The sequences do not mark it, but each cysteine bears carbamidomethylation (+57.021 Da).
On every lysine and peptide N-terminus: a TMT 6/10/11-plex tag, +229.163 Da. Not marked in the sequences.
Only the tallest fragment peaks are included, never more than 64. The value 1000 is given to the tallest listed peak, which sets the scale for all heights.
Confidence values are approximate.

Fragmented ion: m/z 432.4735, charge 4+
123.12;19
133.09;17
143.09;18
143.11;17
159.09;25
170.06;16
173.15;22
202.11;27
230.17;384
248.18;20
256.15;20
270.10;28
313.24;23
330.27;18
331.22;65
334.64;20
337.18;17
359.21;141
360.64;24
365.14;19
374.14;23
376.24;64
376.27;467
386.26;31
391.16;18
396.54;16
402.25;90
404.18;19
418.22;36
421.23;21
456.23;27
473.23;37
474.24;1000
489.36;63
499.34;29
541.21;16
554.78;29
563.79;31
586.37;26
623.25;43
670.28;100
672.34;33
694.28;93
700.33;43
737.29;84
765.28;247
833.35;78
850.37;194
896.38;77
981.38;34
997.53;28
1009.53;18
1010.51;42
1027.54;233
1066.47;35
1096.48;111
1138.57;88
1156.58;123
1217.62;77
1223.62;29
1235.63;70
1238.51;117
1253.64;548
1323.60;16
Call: none found
Neutral mass: 1725.865 Da

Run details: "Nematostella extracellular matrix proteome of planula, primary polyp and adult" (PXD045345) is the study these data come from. Organism: Nematostella vectensis. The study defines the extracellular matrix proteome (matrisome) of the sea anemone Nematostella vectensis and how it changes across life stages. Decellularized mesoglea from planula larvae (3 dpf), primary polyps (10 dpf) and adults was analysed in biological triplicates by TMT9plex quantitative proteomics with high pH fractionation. The peptides result from digestion with trypsin. Instrument of acquisition: Q Exactive.